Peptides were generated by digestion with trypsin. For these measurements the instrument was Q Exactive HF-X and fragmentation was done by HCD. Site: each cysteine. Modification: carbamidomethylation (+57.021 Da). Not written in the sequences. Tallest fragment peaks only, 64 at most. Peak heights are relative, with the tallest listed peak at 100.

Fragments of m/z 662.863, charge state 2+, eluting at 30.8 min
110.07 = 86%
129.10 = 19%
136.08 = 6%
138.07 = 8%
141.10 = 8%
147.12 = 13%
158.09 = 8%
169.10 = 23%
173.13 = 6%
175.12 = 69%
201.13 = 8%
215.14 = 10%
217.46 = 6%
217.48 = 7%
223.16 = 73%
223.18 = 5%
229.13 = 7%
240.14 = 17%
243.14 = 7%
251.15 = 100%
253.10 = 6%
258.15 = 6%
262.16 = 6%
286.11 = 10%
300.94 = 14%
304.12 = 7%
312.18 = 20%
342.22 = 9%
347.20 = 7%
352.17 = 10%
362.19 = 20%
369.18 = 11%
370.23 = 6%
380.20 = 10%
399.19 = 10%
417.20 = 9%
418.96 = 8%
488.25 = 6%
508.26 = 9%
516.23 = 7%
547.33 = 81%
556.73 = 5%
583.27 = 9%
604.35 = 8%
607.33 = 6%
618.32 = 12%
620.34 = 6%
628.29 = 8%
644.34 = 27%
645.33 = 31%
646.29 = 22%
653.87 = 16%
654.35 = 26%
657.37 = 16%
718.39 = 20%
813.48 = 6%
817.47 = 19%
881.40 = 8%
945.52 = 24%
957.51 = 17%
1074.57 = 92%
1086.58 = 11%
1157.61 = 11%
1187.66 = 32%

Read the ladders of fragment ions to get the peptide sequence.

The 2+ precursor at m/z 662.863 corresponds to a neutral mass of 1323.711 Da.

y-ion series, C-terminus onward, starting at 19.018 (water plus a proton):
y1 175.12: +156.10 = R
y2 262.16: +87.04 = S
y? 604.35: +342.19 = perhaps R + W (order unknown)
y? 718.39: +114.04 = N
y? 817.47: +99.08 = V
y? 945.52: +128.05 = Q
y? 1074.57: +129.05 = E
y? 1187.66: +113.09 = L/I
End of the y ladder to MH+: 137.06 = H

Start at 1.007 (a proton) and follow the b series from the N-terminus:
b2 251.15: +250.14 = perhaps H + L/I (order unknown)
b3 380.20: +129.05 = E
b4 508.26: +128.06 = Q
b5 607.33: +99.07 = V

Combined: HLEQVN{342.19}SR. These steps give only the mass of each gap. L = Leu or Ile.

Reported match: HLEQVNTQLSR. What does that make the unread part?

TQL weighs 342.190, for the gap of 342.19.
Calculated mass 1323.690 Da; observed 1323.711 Da.

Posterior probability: 0.99
Explained peaks: 110.07: immonium H | 158.09: y(1)-17 | 173.13: internal LS-28 | 175.12: y(1) | 201.13: internal LS | 215.14: internal LE-28 | 223.16: a(2) | 243.14: internal LE | 251.15: b(2) | 262.16: y(2) | 362.19: b(3)-18 | 380.20: b(3) | 508.26: b(4) | 604.35: y(5) | 607.33: b(5) | 654.35: p-17(2+) | 718.39: y(6) | 817.47: y(7) | 945.52: y(8) | 1074.57: y(9) | 1187.66: y(10)